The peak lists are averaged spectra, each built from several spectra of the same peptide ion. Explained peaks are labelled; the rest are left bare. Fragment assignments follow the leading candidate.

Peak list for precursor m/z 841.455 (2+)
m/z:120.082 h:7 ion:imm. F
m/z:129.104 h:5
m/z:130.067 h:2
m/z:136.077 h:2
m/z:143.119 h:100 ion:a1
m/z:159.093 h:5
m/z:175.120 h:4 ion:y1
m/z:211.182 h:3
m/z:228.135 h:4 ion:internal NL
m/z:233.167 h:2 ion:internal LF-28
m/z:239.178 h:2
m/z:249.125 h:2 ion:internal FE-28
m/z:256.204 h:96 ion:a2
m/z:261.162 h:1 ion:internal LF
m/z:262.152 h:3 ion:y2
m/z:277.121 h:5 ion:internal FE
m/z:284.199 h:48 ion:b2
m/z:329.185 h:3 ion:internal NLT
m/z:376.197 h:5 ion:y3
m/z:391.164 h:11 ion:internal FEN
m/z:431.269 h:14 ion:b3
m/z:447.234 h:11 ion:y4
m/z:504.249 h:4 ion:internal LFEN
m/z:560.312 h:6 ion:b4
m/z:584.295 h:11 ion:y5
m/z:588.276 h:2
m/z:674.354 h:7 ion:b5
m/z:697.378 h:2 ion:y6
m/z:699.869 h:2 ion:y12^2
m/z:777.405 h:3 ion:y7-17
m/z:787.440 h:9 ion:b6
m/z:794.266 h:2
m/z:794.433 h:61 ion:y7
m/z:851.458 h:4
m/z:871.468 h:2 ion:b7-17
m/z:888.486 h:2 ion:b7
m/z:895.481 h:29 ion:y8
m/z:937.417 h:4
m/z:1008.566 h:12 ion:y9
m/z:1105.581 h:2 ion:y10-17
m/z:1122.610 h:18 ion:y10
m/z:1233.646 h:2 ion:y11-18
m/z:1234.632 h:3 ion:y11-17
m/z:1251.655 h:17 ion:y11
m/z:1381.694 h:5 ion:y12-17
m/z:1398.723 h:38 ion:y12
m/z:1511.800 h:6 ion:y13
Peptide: [+57.0215]-ILFENLTPLHANSR
P(correct): 99%
Not ruled out: none close
Calculated monoisotopic mass: 1680.8948 Da
Cleavages seen: 13 of 13
From protein: Transcription termination factor Rho (rho, P0AG30)
Taxon: Escherichia coli
Order not shown by the fragments: none

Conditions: The sample comes from Escherichia coli. Precursor fragmentation: HCD.